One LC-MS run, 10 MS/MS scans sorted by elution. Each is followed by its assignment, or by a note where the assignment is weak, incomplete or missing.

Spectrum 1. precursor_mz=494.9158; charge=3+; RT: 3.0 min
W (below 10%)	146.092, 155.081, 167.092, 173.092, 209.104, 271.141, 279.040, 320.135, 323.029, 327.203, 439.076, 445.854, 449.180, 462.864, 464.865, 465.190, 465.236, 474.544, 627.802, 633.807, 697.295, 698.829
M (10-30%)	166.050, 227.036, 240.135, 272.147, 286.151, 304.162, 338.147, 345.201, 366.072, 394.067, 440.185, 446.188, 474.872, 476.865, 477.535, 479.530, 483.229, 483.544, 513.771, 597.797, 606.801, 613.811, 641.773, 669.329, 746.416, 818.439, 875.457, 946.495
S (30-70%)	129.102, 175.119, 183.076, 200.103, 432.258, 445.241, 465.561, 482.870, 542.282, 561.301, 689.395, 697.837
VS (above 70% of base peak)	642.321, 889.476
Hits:
* AQAEH(cam)AEKEKER: 50%
* AQAE(cam)HAEKEKER: 25%
These differ only in where the modification sits.
Explained peaks, assuming the first: y10^2+ 642.321 | y7 889.476 | y1 175.119 | y4 561.301 | y8^2+ 542.282 | b2 200.103 | y3 432.258 | y11-17^2+ 697.837 | b2-17 183.076 | y5 689.395 | y7^2+ 445.241 | y2 304.162 | y6 818.439 | y9-18^2+ 597.797 | y9^2+ 606.801 | y5^2+ 345.201 | y2-18 286.151 | y4-18^2+ 272.147 | y10-17^2+ 633.807 | b3 271.141

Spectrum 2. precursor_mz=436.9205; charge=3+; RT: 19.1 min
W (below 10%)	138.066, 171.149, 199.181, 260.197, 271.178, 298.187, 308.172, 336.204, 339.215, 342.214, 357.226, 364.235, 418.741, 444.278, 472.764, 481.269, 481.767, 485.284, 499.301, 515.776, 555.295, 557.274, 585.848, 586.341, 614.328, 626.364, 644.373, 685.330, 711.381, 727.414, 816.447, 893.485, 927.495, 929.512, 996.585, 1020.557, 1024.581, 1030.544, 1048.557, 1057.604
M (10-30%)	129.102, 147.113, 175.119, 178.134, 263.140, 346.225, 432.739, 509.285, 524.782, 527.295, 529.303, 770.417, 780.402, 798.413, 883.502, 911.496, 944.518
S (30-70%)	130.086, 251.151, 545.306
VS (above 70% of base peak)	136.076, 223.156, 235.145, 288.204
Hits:
* HLLPM(ox)LQRQR isolated at M+1: 25%
Explained peaks: a2 223.156 | b2 251.151 | y1 175.119 | y8^2+ 529.303 | y7 944.518 | b3-18 346.225 | y8 1057.604 | y9^2+ 585.848 | b3 364.235 | y7-17 927.495 | y7^2+ 472.764

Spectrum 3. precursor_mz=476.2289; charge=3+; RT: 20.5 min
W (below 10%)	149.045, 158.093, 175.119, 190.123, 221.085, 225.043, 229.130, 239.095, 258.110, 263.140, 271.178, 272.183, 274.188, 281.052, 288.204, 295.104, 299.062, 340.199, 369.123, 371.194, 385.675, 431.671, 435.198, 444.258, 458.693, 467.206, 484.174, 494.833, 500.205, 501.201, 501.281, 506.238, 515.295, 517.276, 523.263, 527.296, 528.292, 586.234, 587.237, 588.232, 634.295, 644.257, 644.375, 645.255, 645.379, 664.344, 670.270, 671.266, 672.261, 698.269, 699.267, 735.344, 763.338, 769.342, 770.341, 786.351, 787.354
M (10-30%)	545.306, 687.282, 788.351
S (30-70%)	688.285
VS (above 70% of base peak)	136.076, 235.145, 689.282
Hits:
* YRDAQEFGADVR: 85%
Explained peaks: imm(Y) 136.076 | y2 274.188 | y1 175.119 | y5 517.276 | b6 763.338 | y1-17 158.093 | b5 634.295 | y6 664.344 | a6 735.344 | b4 506.238 | b3 435.198

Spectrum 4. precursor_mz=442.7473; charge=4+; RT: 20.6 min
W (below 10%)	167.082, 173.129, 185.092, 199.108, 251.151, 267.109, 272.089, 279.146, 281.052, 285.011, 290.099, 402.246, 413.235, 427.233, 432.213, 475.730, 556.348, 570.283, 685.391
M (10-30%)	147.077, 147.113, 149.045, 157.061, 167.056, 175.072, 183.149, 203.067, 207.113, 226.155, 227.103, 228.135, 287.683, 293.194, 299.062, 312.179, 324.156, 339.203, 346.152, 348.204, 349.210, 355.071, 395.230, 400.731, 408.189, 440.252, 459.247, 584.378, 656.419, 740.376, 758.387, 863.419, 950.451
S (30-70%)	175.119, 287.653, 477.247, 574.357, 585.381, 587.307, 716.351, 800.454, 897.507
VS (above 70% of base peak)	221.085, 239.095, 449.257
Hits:
* PIHEPPSLPPEPKTTK: 99%
Explained peaks: y8^2+ 449.257 | y5 574.357 | b4 477.247 | y7 800.454 | y8 897.507 | b5^2+ 287.653 | y7^2+ 400.731 | b7 758.387 | y3 349.210 | b3 348.204 | b7-18 740.376 | y5^2+ 287.683 | int. PPSL 395.230 | int. EPP 324.156 | a2 183.149 | y8-18^2+ 440.252 | y1 147.113 | y5-18 556.348 | b8-18^2+ 427.233 | y6-18 685.391

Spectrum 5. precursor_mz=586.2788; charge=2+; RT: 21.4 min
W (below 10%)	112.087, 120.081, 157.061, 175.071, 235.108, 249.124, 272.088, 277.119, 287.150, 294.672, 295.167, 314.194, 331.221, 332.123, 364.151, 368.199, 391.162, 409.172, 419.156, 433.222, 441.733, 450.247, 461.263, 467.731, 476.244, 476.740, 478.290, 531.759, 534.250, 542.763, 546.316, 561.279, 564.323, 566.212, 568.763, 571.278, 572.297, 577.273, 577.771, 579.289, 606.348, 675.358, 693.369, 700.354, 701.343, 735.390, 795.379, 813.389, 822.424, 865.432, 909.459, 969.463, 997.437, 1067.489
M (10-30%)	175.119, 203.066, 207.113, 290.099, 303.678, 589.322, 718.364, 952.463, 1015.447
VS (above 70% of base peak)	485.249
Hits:
* SDSFEQFRR: 99%
Explained peaks: y7^2+ 485.249 | y5-17 718.364 | y1 175.119 | b2 203.066 | y4-17 589.322 | int. SF-28 207.113 | y4^2+ 303.678 | b3 290.099 | y7-17 952.463 | y3-17 461.263 | y6-17 865.432 | precursor-17^2+ 577.771 | precursor-18^2+ 577.273 | imm(F) 120.081 | a2 175.071 | b8 997.437 | b3-18 272.088 | int. SF 235.108 | y7-17^2+ 476.740 | y6^2+ 441.733 | y7-18^2+ 476.244 | y8^2+ 542.763 | imm(R-17) 112.087 | b4-18 419.156 | y2-17 314.194 | y5 735.390 | y4 606.348 | y5^2+ 368.199 | y6-17^2+ 433.222 | y8-17^2+ 534.250 | int. SFE 364.151 | y8-17 1067.489 | int. FE 277.119 | y4-17^2+ 295.167 | b5 566.212 | y3 478.290 | int. EQFR 561.279 | y2 331.221 | int. FE-28 249.124

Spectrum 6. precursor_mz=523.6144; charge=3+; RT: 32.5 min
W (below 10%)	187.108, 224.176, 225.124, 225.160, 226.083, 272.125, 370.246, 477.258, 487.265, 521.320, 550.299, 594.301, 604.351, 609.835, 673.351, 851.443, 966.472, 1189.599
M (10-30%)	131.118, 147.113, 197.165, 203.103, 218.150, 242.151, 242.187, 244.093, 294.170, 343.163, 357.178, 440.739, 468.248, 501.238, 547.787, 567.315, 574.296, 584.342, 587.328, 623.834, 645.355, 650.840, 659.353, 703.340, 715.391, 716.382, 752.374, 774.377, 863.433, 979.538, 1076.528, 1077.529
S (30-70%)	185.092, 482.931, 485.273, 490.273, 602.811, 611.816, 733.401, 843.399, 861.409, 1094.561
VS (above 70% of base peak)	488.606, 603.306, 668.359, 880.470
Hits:
* KLQDVFEM(cam)RFAK: 25%
* KLQDVFE(cam)MRFAK: 10%
These differ only in where the modification sits.
Explained peaks, assuming the first: b9^2+ 602.811 | b4 485.273 | y1 147.113 | b5 584.342 | b4-17 468.248 | y2 218.150 | b5-17 567.315 | b2 242.187 | b2-17 225.160 | b2-18 224.176 | b3 370.246 | b9-17^2+ 594.301 | y4 521.320

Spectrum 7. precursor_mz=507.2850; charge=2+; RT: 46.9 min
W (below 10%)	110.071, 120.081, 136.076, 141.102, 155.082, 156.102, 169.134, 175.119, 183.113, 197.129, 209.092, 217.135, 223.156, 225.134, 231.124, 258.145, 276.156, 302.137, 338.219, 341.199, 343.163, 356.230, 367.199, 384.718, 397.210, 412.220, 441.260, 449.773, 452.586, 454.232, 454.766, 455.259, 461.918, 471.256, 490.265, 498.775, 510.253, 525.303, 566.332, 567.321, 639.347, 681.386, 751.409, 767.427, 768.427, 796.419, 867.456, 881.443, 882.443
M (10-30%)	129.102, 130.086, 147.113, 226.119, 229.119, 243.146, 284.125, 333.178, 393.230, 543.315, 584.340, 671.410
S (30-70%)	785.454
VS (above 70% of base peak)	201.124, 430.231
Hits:
* DINKLPGEK: 99%
Explained peaks: a2 201.124 | y4 430.231 | y7 785.454 | y5 543.315 | y1-18 129.102 | y7^2+ 393.230 | y1 147.113 | y6 671.410 | b2 229.119 | b5 584.340 | int. NK 243.146 | y1-17 130.086 | int. PGE 284.125 | y3 333.178 | y4-18 412.220 | y7-17 768.427 | int. INK 356.230 | y5-18 525.303 | b3 343.163 | b5-18 566.332 | y8^2+ 449.773 | precursor-17^2+ 498.775 | y2-18 258.145 | y7-17^2+ 384.718 | y2 276.156 | b4 471.256 | int. PG 155.082 | int. LPGE 397.210 | b4-17 454.232 | b8 867.456 | y8-17^2+ 441.260 | b6^2+ 341.199

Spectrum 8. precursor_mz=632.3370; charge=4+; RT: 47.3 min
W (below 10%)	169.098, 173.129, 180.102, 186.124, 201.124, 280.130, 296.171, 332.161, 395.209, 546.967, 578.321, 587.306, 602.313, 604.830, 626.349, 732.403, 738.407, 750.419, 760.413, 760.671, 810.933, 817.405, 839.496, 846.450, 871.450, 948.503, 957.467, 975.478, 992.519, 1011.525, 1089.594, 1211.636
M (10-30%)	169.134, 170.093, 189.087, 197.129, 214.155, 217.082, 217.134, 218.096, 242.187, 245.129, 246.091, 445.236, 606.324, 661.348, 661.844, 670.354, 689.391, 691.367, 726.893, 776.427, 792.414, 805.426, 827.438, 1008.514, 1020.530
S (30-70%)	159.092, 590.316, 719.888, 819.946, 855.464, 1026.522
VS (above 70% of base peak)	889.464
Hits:
* IKNMGSWASLVQK(cam)HPTTPSSTAK: 90%
Explained peaks: y9 889.464 | y15^2+ 819.946 | y13^2+ 719.888 | y6 590.316 | imm(W) 159.092 | y16^2+ 855.464 | y10 1026.522 | int. ST 189.087 | y7 691.367 | y14^2+ 776.427 | y12-17^2+ 661.844 | y19^2+ 1020.530 | y8 792.414 | y12^2+ 670.354 | y9^2+ 445.236 | y12-18^2+ 661.348 | int. NM 246.091 | y10-18 1008.514 | int. NM-28 218.096 | b2 242.187 | y11^2+ 606.324 | y19-18^2+ 1011.525 | y11 1211.636 | b7 817.405 | b9 975.478 | y9-18 871.450 | b9-18 957.467 | y17^2+ 948.503 | y2-17 201.124 | y15^3+ 546.967

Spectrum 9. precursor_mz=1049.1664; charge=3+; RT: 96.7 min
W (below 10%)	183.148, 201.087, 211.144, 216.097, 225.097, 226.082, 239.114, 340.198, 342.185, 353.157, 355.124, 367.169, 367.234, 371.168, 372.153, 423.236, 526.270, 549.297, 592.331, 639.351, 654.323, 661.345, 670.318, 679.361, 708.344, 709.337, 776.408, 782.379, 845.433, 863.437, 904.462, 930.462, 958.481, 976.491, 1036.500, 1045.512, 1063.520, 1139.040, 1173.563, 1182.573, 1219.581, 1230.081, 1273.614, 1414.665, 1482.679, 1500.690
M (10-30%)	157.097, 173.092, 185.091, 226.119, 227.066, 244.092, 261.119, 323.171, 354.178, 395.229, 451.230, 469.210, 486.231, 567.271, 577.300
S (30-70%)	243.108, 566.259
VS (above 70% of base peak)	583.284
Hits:
* EAPSPLMIHSPQMSQFQSLTHQSPPQQN: 90%
Explained peaks: y5 583.284 | y5-17 566.259 | y2-18 243.108 | y4 486.231 | y2-17 244.092 | int. PQ 226.119 | y2 261.119 | int. PPQ 323.171 | int. PPQQ 451.230 | int. PS 185.091 | b6-18 577.300 | int. PS-28 157.097 | a2 173.092 | int. PSPL 395.229 | int. PQQ 354.178 | int. PSPLM 526.270 | int. PLM 342.185 | int. PSPLMI 639.351 | b10-18 1045.512 | b9 976.491 | b10 1063.520 | y3-18 371.168 | int. PLMIH 592.331 | int. PLMIHS 679.361 | int. PL 211.144 | b9-18 958.481 | int. HQS 353.157 | y11-17 1219.581 | b2 201.087 | int. PL-28 183.148 | int. TH 239.114 | b7-18 708.344 | y3-17 372.153 | int. SQ 216.097 | y6 670.318 | b22-17^2+ 1230.081 | int. HS 225.097

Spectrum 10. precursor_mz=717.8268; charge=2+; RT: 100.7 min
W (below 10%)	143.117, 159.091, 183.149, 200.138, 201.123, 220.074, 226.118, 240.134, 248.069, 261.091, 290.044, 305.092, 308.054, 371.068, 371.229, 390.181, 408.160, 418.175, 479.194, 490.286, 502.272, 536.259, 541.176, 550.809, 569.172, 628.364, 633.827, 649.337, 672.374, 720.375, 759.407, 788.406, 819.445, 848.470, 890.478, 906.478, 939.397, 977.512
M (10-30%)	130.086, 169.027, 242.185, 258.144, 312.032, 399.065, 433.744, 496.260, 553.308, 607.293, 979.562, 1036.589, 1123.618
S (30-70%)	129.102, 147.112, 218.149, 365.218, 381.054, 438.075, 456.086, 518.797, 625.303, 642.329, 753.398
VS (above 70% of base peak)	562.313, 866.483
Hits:
* C(triox)C(cam)SGILKEMFAK: 90%
Explained peaks: y10^2+ 562.313 | y7 866.483 | y6 753.398 | y11^2+ 642.329 | b4-18 438.075 | y1-18 129.102 | y1 147.112 | y2 218.149 | y5 625.303 | y3 365.218 | b4 456.086 | y9^2+ 518.797 | b3-18 381.054 | y4 496.260 | y5-18 607.293 | y9 1036.589 | int. KE 258.144 | y1-17 130.086 | b2 312.032 | y8 979.562 | y7^2+ 433.744 | b3 399.065 | y10-18^2+ 553.308 | y10 1123.618 | int. LK 242.185 | a5 541.176 | int. LKE 371.229 | int. C(cam)SG 305.092 | b8 939.397 | b5 569.172 | a3 371.068 | y8^2+ 490.286 | int. EMF 408.160 | int. C(cam)S 248.069 | y2-18 200.138 | int. C(cam)SGI 418.175 | y7-18 848.470 | int. C(cam)S-28 220.074 | int. EM 261.091 | int. KE-18 240.134 | y2-17 201.123 | int. LKEM 502.272 | int. EMFA 479.194

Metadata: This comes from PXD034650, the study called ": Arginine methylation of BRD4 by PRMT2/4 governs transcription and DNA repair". Source species: Homo sapiens. Sample details: strain: HEK293T; material: Myc-BRD4 immunoprecipitate gel band; genotype: overexpression of Myc-BRD4. The enzyme used for digestion was trypsin. Precursors were fragmented using HCD; instrument: Orbitrap Fusion Lumos.